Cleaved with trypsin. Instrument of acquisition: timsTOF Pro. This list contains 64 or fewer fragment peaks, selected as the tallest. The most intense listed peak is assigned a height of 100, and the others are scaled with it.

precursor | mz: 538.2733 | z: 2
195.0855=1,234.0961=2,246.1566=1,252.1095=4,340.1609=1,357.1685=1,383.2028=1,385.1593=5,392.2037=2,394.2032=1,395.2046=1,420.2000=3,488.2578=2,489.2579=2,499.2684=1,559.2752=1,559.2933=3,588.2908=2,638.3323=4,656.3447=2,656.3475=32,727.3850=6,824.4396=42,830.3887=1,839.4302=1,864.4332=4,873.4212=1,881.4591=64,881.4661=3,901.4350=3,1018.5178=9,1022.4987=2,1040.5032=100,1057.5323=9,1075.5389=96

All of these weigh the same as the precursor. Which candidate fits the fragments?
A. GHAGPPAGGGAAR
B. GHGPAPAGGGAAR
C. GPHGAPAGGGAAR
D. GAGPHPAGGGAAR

B, that is, GHGPAPAGGGAAR.

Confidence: 99%
Interpreted peaks: 195.0855 [b2], 234.0961 [b3-H2O], 246.1566 [y2], 252.1095 [b3], 340.1609 [int. PAGGG], 392.2037 [a5], 420.2000 [b5], 488.2578 [y6], 559.2933 [y7], 588.2908 [b7], 656.3475 [y8], 727.3850 [y9], 824.4396 [y10], 830.3887 [b11], 864.4332 [y11-NH3], 881.4591 [y11], 901.4350 [b12], 1018.5178 [y12], 1075.5389 [parent]